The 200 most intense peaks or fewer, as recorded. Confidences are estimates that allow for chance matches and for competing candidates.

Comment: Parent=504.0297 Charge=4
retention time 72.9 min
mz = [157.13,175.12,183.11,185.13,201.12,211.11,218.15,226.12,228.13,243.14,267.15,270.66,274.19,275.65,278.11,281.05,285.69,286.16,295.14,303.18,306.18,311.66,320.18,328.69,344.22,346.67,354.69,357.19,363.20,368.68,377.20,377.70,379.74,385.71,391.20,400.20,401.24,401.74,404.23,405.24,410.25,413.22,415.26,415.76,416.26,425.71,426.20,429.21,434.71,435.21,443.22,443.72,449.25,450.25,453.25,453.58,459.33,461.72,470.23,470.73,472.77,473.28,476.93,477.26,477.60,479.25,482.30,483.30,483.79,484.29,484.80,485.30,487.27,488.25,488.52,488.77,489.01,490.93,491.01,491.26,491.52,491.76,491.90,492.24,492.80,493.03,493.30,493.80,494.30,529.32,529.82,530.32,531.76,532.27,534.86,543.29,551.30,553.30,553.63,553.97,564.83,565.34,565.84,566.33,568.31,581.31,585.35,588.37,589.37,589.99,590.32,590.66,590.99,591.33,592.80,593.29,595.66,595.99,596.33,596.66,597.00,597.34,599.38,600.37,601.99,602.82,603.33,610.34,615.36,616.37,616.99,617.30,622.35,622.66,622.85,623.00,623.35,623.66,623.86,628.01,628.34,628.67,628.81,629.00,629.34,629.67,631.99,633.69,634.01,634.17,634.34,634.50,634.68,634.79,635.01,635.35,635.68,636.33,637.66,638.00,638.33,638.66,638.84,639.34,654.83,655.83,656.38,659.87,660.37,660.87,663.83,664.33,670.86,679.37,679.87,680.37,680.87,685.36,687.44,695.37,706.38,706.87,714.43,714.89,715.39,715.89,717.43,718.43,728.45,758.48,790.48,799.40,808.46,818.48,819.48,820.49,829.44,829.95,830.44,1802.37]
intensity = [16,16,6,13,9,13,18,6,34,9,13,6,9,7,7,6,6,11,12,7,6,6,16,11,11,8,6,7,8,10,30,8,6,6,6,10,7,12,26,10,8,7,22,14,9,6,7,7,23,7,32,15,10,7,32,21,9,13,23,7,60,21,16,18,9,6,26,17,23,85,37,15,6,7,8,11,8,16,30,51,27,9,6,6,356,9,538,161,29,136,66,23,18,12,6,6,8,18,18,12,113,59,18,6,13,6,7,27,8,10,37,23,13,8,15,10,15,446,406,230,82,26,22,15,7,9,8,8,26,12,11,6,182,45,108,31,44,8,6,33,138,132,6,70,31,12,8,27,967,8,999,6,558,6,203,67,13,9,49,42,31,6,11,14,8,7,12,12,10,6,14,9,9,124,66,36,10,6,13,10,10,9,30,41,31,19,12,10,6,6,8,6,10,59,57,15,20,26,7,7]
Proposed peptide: INKTQANDALN[Deamidated]AAVEAIKK (98%)
Calculated monoisotopic mass: 2012.0902 Da
Precursor mass error: -0.3 ppm
Matched intensity: 63%
Cleavages seen: 14 of 18
Measured neutral mass: 2012.090 Da
Ions assigned: 157.13 internal AL-CO | 185.13 internal AL | 211.11 b2-NH3 | 228.13 b2 | 243.14 internal NK | 285.69 y5-H2O++ | 320.18 b6-NH3++ | 328.69 b6++ | 344.22 y6++ | 377.20 b7-NH3++ | 377.70 b7-NH3++ isotope | 379.74 y7++ | 385.71 b7++ | 415.26 y8++ | 415.76 y8++ isotope | 416.26 y8++ 2nd isotope | 434.71 b8-NH3++ | 435.21 b8-NH3++ isotope | 443.22 b8++ | 443.72 b8++ isotope | 453.25 y13+++ | 453.58 y13+++ isotope | 459.33 y4 | 470.23 b9-NH3++ | 470.73 b9-NH3++ isotope | 472.77 y9++ | 473.28 y9++ isotope | 476.93 y14+++ | 477.26 y14+++ isotope | 477.60 y14+++ 2nd isotope | 529.32 y10++ | 529.82 y10++ isotope | 530.32 y10++ 2nd isotope | 553.30 y16+++ | 564.83 y11++ | 565.34 y11++ isotope | 565.84 y11++ 2nd isotope | 568.31 b5-NH3 | 588.37 y5 | 592.80 b11++ | 595.99 y17+++ | 596.33 y17+++ isotope | 596.66 y17+++ 2nd isotope | 597.00 y17+++ 3rd isotope | 622.35 y12++ | 622.85 y12++ isotope | 623.35 y12++ 2nd isotope | 623.86 y12++ 3rd isotope | 634.01 y18+++ | 634.34 y18+++ isotope | 634.68 y18+++ 2nd isotope | 635.01 y18+++ 3rd isotope | 654.83 b13-H2O++ | 663.83 b13++ | 664.33 b13++ isotope | 670.86 y13-NH3++ | 679.37 y13++ | 679.87 y13++ isotope | 680.37 y13++ 2nd isotope | 680.87 y13++ 3rd isotope | 687.44 y6 | 706.38 y14-NH3++ | 714.89 y14++ | 715.39 y14++ isotope | 715.89 y14++ 2nd isotope | 758.48 y7 | 829.44 y16++ | 829.95 y16++ isotope | 830.44 y16++ 2nd isotope

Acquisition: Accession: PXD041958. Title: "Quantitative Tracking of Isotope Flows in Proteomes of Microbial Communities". Experimental condition: organism: acid mine drainage microbial community; material: biofilm; time: time point 0; setting: laboratory bioreactor, 40 °C, aerobic. Digestion protease: trypsin. Fragmentation was carried out by CID, with LTQ Orbitrap Velos as the instrument.